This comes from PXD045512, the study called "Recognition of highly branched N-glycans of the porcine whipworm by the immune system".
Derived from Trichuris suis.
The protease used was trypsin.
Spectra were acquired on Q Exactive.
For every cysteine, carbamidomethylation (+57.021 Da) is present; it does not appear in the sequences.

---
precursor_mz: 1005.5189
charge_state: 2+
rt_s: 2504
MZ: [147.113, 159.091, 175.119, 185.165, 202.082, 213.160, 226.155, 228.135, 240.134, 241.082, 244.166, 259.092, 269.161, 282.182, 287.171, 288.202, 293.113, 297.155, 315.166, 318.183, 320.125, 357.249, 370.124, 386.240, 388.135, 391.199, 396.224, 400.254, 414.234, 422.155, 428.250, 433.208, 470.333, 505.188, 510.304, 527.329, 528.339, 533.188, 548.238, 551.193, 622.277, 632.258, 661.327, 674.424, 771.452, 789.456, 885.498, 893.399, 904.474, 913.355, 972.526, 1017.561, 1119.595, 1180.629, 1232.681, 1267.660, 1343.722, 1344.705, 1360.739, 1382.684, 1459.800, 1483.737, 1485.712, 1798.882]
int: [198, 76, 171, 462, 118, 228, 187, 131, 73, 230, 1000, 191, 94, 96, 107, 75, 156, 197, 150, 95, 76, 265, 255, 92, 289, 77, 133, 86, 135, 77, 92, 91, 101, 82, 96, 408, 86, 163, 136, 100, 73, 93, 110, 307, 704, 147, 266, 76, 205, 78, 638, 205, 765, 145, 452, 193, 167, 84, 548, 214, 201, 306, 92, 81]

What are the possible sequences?
VLGGSLTDSYLDDGFLLPK
Match confidence: 90%
Close rivals: n/a

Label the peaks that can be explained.
- 147.113: y1
- 185.165: a2
- 202.082: internal-GGS
- 213.160: b2
- 226.155: y2-H2O
- 228.135: internal-LGG
- 244.166: y2
- 315.166: internal-LGGS
- 318.183: internal-GFL
- 320.125: internal-DGF
- 357.249: y3
- 386.240: a5
- 396.224: b5-H2O
- 414.234: b5
- 433.208: internal-DGFL
- 470.333: y4
- 674.424: y6
- 789.456: y7
- 904.474: y8
- 1017.561: y9
- 1180.629: y10
- 1267.660: y11
- 1382.684: y12
- 1483.737: y13

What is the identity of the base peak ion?
Ion: y2. m/z: 244.166. Corresponds to the last 2 residues (PK), charge 1+.

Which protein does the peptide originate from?
T-complex protein 1 subunit beta (M513_04948, A0A085MAC5), residues 208 to 226; it is shared, with other genes numbering 1.

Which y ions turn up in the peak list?
y1, y2, y3, y4, y6, y7, y8, y9, y10, y11, y12 and y13.